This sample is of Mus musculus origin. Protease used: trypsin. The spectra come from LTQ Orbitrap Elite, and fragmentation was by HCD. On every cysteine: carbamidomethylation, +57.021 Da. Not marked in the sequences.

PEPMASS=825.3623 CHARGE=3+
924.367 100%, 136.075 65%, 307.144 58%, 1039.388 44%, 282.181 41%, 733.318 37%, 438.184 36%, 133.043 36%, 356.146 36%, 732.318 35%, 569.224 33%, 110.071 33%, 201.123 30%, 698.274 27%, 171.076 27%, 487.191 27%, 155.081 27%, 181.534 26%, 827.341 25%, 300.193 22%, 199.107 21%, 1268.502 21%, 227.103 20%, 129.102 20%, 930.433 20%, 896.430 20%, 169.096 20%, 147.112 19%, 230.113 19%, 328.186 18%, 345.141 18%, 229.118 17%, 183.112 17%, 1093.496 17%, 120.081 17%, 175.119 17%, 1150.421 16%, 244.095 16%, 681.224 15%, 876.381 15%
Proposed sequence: LSVLCQDNYLTQDPEEMMCK
P(correct): 0.99
Modified residues: only the fixed ones; Calculated monoisotopic mass: 2473.0634 Da; Error: +0.7 ppm; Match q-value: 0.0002
Labelled peaks:
147.112: y1
307.144: y2
438.184: y3
569.224: y4
698.274: y5
924.367: y7
1039.388: y8
1268.502: y10
201.123: b2
300.193: b3
930.433: b8
1093.496: b9
129.102: y1-H2O
1150.421: y9-NH3
183.112: b2-H2O
282.181: b3-H2O
199.107: PE-CO internal
227.103: PE internal
230.113: TQ internal
345.141: TQD internal
356.146: PEE internal
133.043: Imm-C(cam)
136.075: Imm-Y